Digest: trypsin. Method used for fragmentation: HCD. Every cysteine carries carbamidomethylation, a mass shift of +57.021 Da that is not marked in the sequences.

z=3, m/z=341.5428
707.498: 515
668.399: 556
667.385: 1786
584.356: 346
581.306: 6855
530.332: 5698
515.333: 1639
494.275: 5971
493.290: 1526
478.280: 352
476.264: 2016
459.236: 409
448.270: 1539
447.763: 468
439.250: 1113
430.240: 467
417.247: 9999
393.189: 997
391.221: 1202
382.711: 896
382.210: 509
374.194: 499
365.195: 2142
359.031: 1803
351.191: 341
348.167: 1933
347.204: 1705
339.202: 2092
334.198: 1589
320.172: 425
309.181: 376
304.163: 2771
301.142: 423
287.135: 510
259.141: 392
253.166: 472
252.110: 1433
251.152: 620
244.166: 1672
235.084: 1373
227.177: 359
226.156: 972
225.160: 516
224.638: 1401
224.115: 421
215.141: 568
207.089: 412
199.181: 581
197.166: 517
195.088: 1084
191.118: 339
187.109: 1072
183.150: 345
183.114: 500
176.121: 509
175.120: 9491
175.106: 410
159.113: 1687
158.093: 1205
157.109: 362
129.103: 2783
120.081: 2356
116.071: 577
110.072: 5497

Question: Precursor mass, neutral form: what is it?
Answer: The value is 1021.607 Da, the product of (m/z − 1.00728) and 3.

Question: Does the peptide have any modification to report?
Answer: No, none to report.

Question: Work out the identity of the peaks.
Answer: y1 175.120, y2 304.163, y3 417.247, y4 530.332, y5 667.385, y5++ 334.198, y6++ 391.221, y7++ 447.763, b4 493.290, y1-H2O 157.109, y1-NH3 158.093, y2-NH3 287.135, y6-NH3++ 382.711, y7-NH3++ 439.250, b2-NH3 225.160, b3-NH3 339.202, b4-NH3 476.264, internal LL-CO 199.181, internal NH-CO 224.115, internal LL 227.177, internal HL 251.152, internal NH 252.110, internal LNH 365.195, internal LNHL 478.280, immonium H 110.072

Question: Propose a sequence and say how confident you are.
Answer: KLNHLLER 99%

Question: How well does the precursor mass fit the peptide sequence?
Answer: m/z calculated: 341.5417. Resulting error: +3.2 ppm.